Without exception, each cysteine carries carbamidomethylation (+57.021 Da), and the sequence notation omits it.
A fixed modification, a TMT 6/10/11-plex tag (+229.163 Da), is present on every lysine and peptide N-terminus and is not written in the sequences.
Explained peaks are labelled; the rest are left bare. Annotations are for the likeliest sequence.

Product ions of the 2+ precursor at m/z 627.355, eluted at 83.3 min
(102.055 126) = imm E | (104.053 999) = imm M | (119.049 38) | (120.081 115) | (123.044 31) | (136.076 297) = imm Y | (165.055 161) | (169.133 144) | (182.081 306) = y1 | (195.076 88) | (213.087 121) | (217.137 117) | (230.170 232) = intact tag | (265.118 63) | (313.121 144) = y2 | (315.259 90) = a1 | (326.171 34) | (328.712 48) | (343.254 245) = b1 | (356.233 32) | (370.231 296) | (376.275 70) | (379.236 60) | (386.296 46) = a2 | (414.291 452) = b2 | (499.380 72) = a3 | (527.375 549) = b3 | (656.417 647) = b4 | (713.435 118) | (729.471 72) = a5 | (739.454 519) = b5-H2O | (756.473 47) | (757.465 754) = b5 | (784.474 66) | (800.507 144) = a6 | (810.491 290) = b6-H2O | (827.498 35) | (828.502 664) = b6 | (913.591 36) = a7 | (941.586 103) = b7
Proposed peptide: LALETALMY
Est. probability: 0.99
Formula: C55[13C]4H97N10[15N]O16S
Bond coverage: 8 of 8
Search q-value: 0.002
From protein: Coagulation factor XIII A chain (F13A1, P00488)
Protein's organism: Homo sapiens
Neutral mass: 1252.695 Da
Specificity: one end was not made by the enzyme
Order taken from the database: none

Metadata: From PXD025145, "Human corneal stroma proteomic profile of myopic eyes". Species of origin: Homo sapiens. Conditions of this sample: run type: fraction series; material: corneal stroma tissue (surgical lenticule); clinical group: myopia; tmt channels: low myopia (3 pools) and high myopia (3 pools); fraction: fraction 8. Proteins were cut into peptides with trypsin. Setup: Q Exactive, HCD.